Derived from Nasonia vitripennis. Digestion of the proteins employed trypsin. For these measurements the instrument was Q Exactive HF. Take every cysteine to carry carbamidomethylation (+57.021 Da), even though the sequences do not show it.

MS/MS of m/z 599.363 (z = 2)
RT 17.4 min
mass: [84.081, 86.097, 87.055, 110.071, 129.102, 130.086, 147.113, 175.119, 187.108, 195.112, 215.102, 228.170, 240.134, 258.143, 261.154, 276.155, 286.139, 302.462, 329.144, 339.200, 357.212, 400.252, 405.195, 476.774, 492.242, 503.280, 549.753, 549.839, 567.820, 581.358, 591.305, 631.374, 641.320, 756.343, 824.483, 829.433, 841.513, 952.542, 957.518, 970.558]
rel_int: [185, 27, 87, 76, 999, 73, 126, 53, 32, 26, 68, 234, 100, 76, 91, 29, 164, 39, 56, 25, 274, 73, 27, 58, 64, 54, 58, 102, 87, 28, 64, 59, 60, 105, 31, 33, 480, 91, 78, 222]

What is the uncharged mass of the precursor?
With 1.00728 as the proton mass, (m/z − 1.00728) × 2 = 1196.711 Da.

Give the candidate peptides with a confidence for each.
VKEPIKIENK - 99%

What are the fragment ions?
84.081	Imm-K-NH3
86.097	Imm-L/I
87.055	Imm-N
129.102	y1-H2O
130.086	y1-NH3
147.113	y1
228.170	b2
240.134	int KE-H2O
258.143	int KE
261.154	y2
339.200	b3-H2O
357.212	b3
476.774	y8-H2O++
503.280	y4
631.374	y5
824.483	y7-NH3
841.513	y7
952.542	y8-H2O
970.558	y8

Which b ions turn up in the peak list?
b2 and b3.

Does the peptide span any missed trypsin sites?
Missed cleavage count: 2; located after K2 and K6.

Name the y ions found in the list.
y1, y2, y4, y5, y7 and y8.